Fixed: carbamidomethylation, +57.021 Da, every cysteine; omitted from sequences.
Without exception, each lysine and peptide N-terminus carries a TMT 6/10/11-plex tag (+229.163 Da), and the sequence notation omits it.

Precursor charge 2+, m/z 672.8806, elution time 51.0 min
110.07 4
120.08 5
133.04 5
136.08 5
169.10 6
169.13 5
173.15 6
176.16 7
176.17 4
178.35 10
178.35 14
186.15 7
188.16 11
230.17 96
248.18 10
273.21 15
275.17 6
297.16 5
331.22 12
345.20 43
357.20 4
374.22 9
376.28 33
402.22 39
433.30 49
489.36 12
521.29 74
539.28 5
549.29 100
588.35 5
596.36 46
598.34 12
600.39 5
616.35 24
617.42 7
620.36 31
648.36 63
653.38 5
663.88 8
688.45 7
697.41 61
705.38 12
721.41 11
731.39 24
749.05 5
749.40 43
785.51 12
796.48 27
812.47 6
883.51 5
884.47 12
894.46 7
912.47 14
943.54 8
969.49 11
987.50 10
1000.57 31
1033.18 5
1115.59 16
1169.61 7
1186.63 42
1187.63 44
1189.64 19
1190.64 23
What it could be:
  DGFVTYGK (99%)
Elemental formula: C57[13C]8H99N11[15N]2O17 | Error: -1.8 ppm | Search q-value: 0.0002 | Protein match: Macrophage mannose receptor 1 (Mrc1, Q61830)
Ions assigned: {"F immonium": 120.08, "Y immonium": 136.08, "tag ion": 230.17, "b1": 345.20, "a2": 374.22, "y1": 376.28, "b2": 402.22, "y2": 433.30, "a3": 521.29, "b3": 549.29, "y3": 596.36, "a4": 620.36, "b4": 648.36, "precursor-H2O(2+)": 663.88, "y4": 697.41, "a5": 721.41, "b5-H2O": 731.39, "b5": 749.40, "y5": 796.48, "a6": 884.47, "b6-H2O": 894.46, "b6": 912.47, "y6": 943.54, "b7": 969.49, "y7": 1000.57}

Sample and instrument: The study covers Homo sapiens and Mus musculus. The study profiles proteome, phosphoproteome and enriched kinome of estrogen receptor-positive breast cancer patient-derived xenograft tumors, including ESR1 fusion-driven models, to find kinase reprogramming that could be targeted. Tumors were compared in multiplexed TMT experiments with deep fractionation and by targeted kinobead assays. Digestion of the proteins employed trypsin. Instrument: LTQ Orbitrap, HCD.